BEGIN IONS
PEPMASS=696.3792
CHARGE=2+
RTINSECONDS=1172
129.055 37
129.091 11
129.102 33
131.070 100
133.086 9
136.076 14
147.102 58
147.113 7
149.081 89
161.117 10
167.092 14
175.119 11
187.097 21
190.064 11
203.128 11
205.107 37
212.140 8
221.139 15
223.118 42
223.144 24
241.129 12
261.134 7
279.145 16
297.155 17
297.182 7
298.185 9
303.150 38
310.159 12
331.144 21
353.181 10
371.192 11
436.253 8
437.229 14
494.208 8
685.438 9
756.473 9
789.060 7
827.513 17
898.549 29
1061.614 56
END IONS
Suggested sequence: (+57.02)-C(+57.02)LYAAAITAKPR
Conf.: uncertain, 40%
Peak labels:
136.076 → immonium Y
175.119 → y1
190.064 → a1
303.150 → a2
331.144 → b2
494.208 → b3
685.438 → y6
756.473 → y7
827.513 → y8
898.549 → y9
1061.614 → y10

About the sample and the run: Taxonomy: Drosophila melanogaster. TurboID proximity labeling in Drosophila ovaries was used to map the proximal proteome of the piRNA biogenesis endoribonuclease Zucchini (Zuc). Biotinylated peptides from ovaries expressing Zuc-TurboID were compared with a control TurboID construct, here a nuclear export signal (NES) TurboID. Experimental condition: material: ovary; genotype: transgenic Zucchini-TurboID; treatment: bait: Zucchini-TurboID; extract: streptavidin-enriched biotinylated peptides. Proteolytic enzyme: trypsin. Spectra were acquired by HCD fragmentation; the instrument was Orbitrap Eclipse.